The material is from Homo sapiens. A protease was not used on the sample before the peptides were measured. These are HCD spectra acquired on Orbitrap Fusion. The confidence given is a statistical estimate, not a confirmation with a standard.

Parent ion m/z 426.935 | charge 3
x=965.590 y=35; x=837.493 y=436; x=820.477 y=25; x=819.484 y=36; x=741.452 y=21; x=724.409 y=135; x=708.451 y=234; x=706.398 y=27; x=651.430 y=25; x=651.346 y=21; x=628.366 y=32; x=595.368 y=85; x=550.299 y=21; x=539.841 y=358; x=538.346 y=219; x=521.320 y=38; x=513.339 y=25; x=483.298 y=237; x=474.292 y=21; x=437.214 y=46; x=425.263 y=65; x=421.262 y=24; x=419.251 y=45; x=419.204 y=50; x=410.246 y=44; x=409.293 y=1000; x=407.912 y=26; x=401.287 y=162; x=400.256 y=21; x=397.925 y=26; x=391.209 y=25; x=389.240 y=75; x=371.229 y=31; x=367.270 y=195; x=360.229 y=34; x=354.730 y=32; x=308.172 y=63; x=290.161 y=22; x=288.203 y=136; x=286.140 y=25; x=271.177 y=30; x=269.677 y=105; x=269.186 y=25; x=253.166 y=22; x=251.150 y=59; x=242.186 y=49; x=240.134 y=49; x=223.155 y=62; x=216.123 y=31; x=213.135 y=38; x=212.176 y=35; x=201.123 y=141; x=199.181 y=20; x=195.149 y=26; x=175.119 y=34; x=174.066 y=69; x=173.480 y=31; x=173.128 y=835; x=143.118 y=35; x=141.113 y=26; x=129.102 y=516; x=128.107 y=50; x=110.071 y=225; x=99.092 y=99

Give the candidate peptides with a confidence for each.
SLLKEGIHIRL (very strong)

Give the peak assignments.
288.203 y2; 401.287 y3; 538.346 y4; 269.677 y4^2+; 651.430 y5; 708.451 y6; 354.730 y6^2+; 837.493 y7; 419.251 y7^2+; 965.590 y8; 483.298 y8^2+; 539.841 y9^2+; 360.229 y9^3+; 397.925 y10^3+; 201.123 b2; 628.366 b6; 741.452 b7; 371.229 b7^2+; 271.177 y2-NH3; 521.320 y4-NH3; 819.484 y7-H2O; 410.246 y7-H2O^2+; 474.292 y8-H2O^2+; 173.128 a2; 421.262 prec-NH3^3+; 223.155 internal IH-CO; 242.186 internal LK; 251.150 internal IH; 308.172 internal GIH; 437.214 internal EGIH; 110.071 immonium H